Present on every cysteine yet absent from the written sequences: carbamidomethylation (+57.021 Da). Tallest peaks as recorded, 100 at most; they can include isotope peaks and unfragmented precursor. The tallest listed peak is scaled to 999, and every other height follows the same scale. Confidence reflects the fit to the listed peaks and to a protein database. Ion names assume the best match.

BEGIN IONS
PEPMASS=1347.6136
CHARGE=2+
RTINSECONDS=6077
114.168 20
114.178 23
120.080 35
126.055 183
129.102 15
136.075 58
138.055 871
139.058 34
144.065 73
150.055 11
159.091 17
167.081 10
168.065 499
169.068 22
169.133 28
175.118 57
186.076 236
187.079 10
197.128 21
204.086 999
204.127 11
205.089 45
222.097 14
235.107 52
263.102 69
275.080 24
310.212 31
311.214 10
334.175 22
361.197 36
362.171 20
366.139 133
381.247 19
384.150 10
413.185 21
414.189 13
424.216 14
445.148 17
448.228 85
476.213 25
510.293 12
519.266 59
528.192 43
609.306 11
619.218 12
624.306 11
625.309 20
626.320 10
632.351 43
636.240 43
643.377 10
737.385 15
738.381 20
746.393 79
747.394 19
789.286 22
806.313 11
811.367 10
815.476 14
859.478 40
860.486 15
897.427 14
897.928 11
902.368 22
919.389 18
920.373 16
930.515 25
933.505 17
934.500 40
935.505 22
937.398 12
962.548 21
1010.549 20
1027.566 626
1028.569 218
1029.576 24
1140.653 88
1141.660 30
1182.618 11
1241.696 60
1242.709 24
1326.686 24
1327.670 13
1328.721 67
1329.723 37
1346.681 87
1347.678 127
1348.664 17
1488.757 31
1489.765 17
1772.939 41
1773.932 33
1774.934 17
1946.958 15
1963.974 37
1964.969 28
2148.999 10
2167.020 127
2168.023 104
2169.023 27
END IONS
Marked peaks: none made
Shortlist: unidentified

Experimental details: Species listed for the study: Mycobacterium tuberculosis and Homo sapiens. Experimental condition: extract: FASP tryptic digest. Proteolysis: trypsin. Spectra from Q Exactive, fragmentation method HCD.